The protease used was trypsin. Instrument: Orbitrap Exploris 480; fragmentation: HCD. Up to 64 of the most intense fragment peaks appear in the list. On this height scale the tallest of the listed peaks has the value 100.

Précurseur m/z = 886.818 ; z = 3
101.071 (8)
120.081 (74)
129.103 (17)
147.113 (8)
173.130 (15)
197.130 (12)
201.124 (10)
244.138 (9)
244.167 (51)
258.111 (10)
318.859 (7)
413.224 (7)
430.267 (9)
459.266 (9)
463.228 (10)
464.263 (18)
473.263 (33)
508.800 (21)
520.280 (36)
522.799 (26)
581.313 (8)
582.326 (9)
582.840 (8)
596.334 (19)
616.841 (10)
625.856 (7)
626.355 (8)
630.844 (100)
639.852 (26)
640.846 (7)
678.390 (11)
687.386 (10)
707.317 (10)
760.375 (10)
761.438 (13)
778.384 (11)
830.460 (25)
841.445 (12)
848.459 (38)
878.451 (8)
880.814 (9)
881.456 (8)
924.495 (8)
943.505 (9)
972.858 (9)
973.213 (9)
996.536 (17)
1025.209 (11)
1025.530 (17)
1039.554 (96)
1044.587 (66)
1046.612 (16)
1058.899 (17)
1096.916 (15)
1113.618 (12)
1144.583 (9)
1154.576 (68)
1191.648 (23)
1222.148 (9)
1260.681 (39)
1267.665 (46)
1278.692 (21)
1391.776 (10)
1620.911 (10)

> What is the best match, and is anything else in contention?
VGIGHPSLSPVFSILDPTYTFSVPK
Match probability: 99%

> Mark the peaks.
* 630.844 = b(13)-H2O(2+)
* 1039.554 = y(9)
* 120.081 = immonium F
* 1154.576 = y(10)
* 1044.587 = b(11)
* 244.167 = y(2)
* 1267.665 = y(11)
* 1260.681 = b(13)-H2O
* 848.459 = b(9)
* 520.280 = y(9)(2+)
* 473.263 = b(10)(2+)
* 522.799 = b(11)(2+)
* 639.852 = b(13)(2+)
* 830.460 = b(9)-H2O
* 1191.648 = b(12)
* 1278.692 = b(13)
* 596.334 = b(12)(2+)
* 464.263 = b(5)
* 129.103 = a(2)
* 173.130 = internal-SL-CO
* 761.438 = b(8)
* 197.130 = internal-PV
* 841.445 = y(7)
* 678.390 = y(6)
* 201.124 = internal-SL
* 687.386 = b(14)-H2O(2+)
* 1391.776 = b(14)
* 430.267 = y(4)
* 880.814 = prec-H2O(3+)
* 147.113 = y(1)
* 924.495 = y(8)-H2O

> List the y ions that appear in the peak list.
y1, y2, y4, y6, y7, y9, y10 and y11.